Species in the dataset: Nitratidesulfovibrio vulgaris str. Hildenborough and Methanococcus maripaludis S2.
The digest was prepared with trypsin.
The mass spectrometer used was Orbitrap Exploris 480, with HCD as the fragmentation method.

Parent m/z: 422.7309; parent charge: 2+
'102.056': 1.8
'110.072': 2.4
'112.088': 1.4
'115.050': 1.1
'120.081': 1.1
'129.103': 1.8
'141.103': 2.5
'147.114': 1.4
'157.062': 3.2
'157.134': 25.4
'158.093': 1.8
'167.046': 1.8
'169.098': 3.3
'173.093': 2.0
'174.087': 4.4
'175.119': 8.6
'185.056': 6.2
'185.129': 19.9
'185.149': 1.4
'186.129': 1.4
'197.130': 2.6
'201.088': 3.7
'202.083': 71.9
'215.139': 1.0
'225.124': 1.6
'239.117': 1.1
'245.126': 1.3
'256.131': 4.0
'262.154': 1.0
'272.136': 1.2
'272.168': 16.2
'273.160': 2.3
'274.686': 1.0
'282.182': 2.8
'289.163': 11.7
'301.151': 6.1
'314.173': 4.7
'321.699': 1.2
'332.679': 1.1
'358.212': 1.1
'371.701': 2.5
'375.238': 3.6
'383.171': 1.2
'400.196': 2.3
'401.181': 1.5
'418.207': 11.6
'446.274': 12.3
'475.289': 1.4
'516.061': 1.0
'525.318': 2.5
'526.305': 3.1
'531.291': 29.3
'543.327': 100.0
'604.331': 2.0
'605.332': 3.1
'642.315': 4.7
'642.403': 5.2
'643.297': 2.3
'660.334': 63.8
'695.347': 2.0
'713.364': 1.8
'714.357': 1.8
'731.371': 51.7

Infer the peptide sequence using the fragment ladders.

The neutral mass calculated from the precursor m/z 422.7309 and charge 2+ is 843.447 Da.

y ladder, read from the C-terminal end, beginning with water plus a proton (19.018):
y1 175.119: +156.101 = R
y2 289.163: +114.044 = N
y3 418.207: +129.044 = E
y4 531.291: +113.084 = L/I
y5 660.334: +129.043 = E
y6 731.371: +71.037 = A
Last y ion to MH+: 113.08 = L/I

Starting from a proton (1.007), the b series reads from the N-terminus:
b2 185.129: +184.122 = possibly A + L/I
b3 314.173: +129.044 = E

Match = LAELENR, mass (calc.) = 843.445 Da. Caveat: nothing in these steps tells L from I.

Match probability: 0.99
Annotation: 175.119 is y1, 289.163 is y2, 418.207 is y3, 531.291 is y4, 660.334 is y5, 731.371 is y6, 185.129 is b2, 314.173 is b3, 158.093 is y1-NH3, 272.136 is y2-NH3, 400.196 is y3-H2O, 401.181 is y3-NH3, 713.364 is y6-H2O, 157.134 is a2, 173.093 is int(AE-CO), 201.088 is int(AE), 102.056 is immonium E, 112.088 is immonium R-NH3